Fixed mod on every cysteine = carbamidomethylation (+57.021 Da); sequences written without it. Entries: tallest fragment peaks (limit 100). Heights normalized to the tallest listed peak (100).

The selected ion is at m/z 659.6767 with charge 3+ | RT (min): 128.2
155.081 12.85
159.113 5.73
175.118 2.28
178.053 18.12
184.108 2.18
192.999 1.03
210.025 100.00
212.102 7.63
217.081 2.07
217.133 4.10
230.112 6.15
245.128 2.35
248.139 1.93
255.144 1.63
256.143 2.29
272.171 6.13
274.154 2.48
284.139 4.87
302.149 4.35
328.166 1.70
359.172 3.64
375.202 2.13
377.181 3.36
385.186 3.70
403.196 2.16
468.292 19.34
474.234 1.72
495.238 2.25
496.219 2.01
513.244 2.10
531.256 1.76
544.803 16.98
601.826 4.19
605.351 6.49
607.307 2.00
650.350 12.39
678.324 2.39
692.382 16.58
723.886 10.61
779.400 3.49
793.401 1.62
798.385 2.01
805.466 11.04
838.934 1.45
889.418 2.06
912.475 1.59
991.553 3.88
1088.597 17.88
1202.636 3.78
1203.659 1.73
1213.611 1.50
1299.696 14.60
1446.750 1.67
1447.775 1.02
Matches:
#1 GPFTQFPNPWLSHPVPR: 99%
Molecular formula: C95H133N25O22
Calculated mass: 1976.0057 Da
Intensity explained: 60%
Bonds covered: 14 of 16
Observed mass: 1976.008 Da
Order not fixed by the main ion series: G1-P2, P14-V15
Peaks accounted for: 155.081 (b2), 175.118 (y1), 184.108 (int(PN-CO)), 212.102 (int(PN)), 217.133 (int(PF-CO)), 230.112 (int(TQ)), 245.128 (int(PF)), 255.144 (y2-NH3), 272.171 (y2), 274.154 (a3), 284.139 (b3-H2O), 302.149 (b3), 359.172 (int(FPN)), 375.202 (a4), 377.181 (int(FTQ)), 385.186 (b4-H2O), 403.196 (b4), 468.292 (y4), 474.234 (int(PFTQ)), 513.244 (b5-H2O), 531.256 (b5), 544.803 (y9^2), 601.826 (y10^2), 605.351 (y5), 650.350 (y11^2), 678.324 (b6), 692.382 (y6), 723.886 (y12^2), 779.400 (y13-NH3^2), 805.466 (y7), 889.418 (b8), 991.553 (y8), 1088.597 (y9), 1202.636 (y10), 1299.696 (y11), 1446.750 (y12)

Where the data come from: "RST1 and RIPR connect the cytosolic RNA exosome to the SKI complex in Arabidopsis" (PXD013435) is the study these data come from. Origin (species): Arabidopsis thaliana. Recorded for this sample: strain: Col-0; material: flower buds. The peptides result from digestion with trypsin. Spectrometer: Q Exactive.